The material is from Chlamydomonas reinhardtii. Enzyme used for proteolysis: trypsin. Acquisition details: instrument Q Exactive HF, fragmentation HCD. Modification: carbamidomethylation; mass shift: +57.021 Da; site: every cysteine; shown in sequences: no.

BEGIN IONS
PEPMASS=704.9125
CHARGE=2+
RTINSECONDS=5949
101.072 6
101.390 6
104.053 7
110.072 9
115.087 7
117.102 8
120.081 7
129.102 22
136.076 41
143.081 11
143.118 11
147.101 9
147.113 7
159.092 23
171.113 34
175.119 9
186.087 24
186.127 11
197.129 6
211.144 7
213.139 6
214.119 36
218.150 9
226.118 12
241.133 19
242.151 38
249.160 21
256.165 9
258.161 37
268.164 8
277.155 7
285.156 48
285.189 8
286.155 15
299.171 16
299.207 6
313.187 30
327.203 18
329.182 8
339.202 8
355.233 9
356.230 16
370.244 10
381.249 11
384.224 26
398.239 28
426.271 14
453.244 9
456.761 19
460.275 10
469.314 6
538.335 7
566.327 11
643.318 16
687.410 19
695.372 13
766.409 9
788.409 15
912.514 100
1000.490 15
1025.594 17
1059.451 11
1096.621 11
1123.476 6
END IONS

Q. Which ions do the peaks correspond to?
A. 147.11 is y1 +K | 218.15 is y2 +A | 460.28 is y4 +LE | 687.41 is y7 +GGL | 912.51 is y9 +PQ | 456.76 is y9(2+) | 1025.59 is y10 +L | 171.11 is b2 +VA | 242.15 is b3 +A | 313.19 is b4 +A | 384.22 is b5 +A | 129.10 is y1-18 | 329.18 is y3-18 | 143.12 is a2 | 356.23 is a5 | 214.12 is AAA internal | 256.17 is AAL internal | 285.16 is AAAA internal | 327.20 is AAAL internal | 339.20 is LPQ internal | 453.24 is PQGGL internal | 566.33 is PQGGLL internal | 101.07 is Q immonium

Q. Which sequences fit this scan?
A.
* VAAAALPQGGLLEAK (near certain, 99%)